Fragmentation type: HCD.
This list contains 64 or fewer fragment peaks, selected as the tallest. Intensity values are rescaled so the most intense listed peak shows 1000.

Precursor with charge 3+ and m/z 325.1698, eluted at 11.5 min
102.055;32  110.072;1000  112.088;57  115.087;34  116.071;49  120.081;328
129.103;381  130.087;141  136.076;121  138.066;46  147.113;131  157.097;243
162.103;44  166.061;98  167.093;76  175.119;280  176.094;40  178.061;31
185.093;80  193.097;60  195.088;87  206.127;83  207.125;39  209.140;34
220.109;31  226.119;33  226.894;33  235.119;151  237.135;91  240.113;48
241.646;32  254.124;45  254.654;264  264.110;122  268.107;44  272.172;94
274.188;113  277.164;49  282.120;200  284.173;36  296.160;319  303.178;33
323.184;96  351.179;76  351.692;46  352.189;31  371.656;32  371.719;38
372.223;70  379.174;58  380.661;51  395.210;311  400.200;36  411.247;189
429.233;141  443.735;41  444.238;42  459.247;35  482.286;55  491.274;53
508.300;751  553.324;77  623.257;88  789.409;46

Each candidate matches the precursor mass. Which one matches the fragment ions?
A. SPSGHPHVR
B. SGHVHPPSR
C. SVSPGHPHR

The answer is A. How many b and y ions does each candidate match? 13 for A, 4 for B and 3 for C.

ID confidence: confident, 99%
Labelled peaks:
mz,ion
175.12,y1
274.19,y2
411.25,y3
206.13,y3²⁺
508.30,y4
254.65,y4²⁺
323.18,y5²⁺
351.69,y6²⁺
789.41,y7
395.21,y7²⁺
443.74,y8²⁺
296.16,y8³⁺
185.09,b2
400.20,b8²⁺
491.27,y4-NH3
157.10,a2
167.09,int(GH-CO)
195.09,int(GH)
207.13,int(HP-CO)
209.14,int(HV-CO)
235.12,int(HP)
237.14,int(HV)
264.11,int(SGH-H2O)
282.12,int(SGH)
379.17,int(PSGH)
110.07,immonium H
112.09,immonium R-NH3
444.24,y8²⁺+i